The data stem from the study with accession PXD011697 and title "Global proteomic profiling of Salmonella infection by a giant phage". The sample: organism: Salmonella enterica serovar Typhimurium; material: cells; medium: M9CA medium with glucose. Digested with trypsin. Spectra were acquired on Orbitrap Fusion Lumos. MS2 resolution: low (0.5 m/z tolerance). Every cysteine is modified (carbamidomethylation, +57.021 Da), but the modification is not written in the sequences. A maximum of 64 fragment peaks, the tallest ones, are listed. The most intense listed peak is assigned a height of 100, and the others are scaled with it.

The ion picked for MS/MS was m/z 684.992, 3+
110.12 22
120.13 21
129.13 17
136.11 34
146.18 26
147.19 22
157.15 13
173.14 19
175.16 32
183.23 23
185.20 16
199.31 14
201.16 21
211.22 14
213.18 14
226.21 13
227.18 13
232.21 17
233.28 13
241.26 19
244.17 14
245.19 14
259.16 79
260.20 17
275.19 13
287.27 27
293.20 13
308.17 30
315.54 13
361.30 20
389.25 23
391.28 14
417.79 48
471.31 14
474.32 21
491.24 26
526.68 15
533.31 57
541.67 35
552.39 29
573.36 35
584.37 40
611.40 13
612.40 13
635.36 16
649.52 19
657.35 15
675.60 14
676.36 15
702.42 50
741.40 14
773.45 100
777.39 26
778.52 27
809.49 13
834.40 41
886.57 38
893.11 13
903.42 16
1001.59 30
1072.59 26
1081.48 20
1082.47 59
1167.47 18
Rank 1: (ac)-SGHPGAPMGM(ox)ADIAEVLWR
Chance of being right: 0.50
Precursor neutral mass: 2051.954 Da
Assigned peaks: 773.45 -> y6, 702.42 -> y5, 417.79 -> b9²⁺, 834.40 -> b9, 584.37 -> b12²⁺, 886.57 -> y7, 573.36 -> y4, 175.16 -> y1, 1001.59 -> y8, 287.27 -> y4²⁺, 1072.59 -> y9, 777.39 -> b8, 491.24 -> b10²⁺, 389.25 -> b8²⁺, 110.12 -> immonium H, 474.32 -> y3, 361.30 -> y2, 1167.47 -> b12, 526.68 -> b11²⁺, 676.36 -> b14²⁺, 211.22 -> b4²⁺, 157.15 -> y1-H2O, 275.19 -> b6²⁺